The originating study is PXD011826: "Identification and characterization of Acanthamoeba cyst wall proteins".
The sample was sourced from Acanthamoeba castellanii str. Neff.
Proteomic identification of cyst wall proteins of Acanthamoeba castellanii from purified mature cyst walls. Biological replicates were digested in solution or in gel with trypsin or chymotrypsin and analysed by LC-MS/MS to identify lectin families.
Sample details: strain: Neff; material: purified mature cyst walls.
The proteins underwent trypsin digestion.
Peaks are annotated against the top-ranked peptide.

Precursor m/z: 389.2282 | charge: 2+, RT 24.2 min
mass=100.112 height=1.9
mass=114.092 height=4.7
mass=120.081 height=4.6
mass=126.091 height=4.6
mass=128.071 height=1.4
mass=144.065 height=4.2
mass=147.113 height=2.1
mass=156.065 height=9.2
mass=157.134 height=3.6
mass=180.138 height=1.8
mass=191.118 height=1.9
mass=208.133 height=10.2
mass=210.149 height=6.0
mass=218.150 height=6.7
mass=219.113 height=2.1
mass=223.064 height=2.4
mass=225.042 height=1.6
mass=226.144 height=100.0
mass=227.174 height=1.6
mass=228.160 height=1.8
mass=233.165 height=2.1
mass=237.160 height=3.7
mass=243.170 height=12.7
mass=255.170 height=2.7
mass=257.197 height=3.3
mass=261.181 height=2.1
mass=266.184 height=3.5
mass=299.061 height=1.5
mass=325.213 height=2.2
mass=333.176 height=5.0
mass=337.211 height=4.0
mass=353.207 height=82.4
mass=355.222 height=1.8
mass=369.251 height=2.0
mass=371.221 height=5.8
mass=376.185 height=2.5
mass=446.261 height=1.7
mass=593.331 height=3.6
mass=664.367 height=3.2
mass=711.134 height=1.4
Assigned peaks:
147.113,y1
218.150,y2
333.176,y3
446.261,y4
593.331,y5
664.367,y6
157.134,a2
120.081,imm(F)
Assignment: IAFIDAK - 90%
Molecular formula: C37H60N8O10; Calculated monoisotopic mass: 776.4432 Da; Matched intensity: 10%; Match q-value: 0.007; Protein: Uncharacterized protein (ACA1_321030, L8GR48); Position in protein: 430-436; Neutral mass: 776.442 Da; Residues whose order the peaks leave open: none